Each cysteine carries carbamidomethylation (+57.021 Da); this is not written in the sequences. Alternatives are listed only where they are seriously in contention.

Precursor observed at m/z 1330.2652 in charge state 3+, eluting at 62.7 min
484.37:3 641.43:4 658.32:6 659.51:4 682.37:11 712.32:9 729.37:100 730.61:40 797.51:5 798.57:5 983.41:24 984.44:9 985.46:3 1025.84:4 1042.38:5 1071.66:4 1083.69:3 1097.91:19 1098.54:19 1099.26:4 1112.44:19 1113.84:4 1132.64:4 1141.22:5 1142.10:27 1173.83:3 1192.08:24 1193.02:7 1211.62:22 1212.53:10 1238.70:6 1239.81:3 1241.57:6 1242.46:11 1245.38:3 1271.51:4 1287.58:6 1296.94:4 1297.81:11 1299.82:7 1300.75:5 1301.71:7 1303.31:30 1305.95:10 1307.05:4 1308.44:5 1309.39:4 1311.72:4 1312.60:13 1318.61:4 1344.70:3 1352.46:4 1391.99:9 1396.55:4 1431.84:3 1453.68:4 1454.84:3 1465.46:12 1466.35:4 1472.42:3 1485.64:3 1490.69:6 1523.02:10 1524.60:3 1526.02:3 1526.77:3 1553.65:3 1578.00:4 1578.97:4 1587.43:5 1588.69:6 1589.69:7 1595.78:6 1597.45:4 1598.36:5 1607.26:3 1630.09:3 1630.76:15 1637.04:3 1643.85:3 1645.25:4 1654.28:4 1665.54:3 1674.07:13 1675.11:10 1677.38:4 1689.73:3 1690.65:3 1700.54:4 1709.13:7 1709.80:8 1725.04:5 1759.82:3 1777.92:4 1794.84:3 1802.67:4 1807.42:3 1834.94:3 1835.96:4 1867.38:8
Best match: QQEGEASSQDM[+15.9949]TAQVTSPSGKTEAAEIVEGEDSAYSVR, probability 0.99
Mods: oxidation on M11
Calculated mass: 3987.7764 Da
Share of listed intensity explained: 34%
Bond coverage: 17 of 37
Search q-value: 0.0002
Residues whose order the peaks leave open: Q1-A6, S7-Q9, T16-S17, P18-E23, E26-I27, G30-E31, S33-R38
Peak identities: 682.37 (y6) | 797.51 (y7 +D) | 983.41 (y9 +GE) | 1112.44 (y10 +E) | 1211.62 (y11 +V) | 1453.68 (y13 +EI) | 1524.60 (y14 +A) | 1595.78 (y15 +A) | 1097.91 (y21²⁺) | 1192.08 (y23²⁺ +TS) | 1241.57 (y24²⁺ +V) | 1305.95 (y25²⁺ +Q) | 1391.99 (y27²⁺ +TA) | 1465.46 (y28²⁺ +M[+15.9949]) | 1523.02 (y29²⁺ +D) | 1674.07 (y32²⁺ +SSQ) | 1308.44 (b12) | 1794.84 (b17) | 1654.28 (b32²⁺) | 712.32 (b7-H2O) | 1042.38 (b10-H2O) | 1588.69 (b15-H2O) | 1589.69 (b15-NH3) | 1689.73 (b16-H2O) | 1690.65 (b16-NH3) | 984.44 (y9 13C) | 1212.53 (y11 13C) | 1309.39 (b12 13C) | 1454.84 (y13 13C)

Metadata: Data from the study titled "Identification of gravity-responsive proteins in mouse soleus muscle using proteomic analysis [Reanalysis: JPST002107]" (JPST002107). The sample was obtained from Mus musculus. Recorded for this sample: strain: C57BL/6J; material: soleus muscle; treatment: hypergravity. Digest: trypsin. What were the spectra measured on? LTQ Orbitrap Elite. The fragment scans are low resolution (about ±0.5 m/z).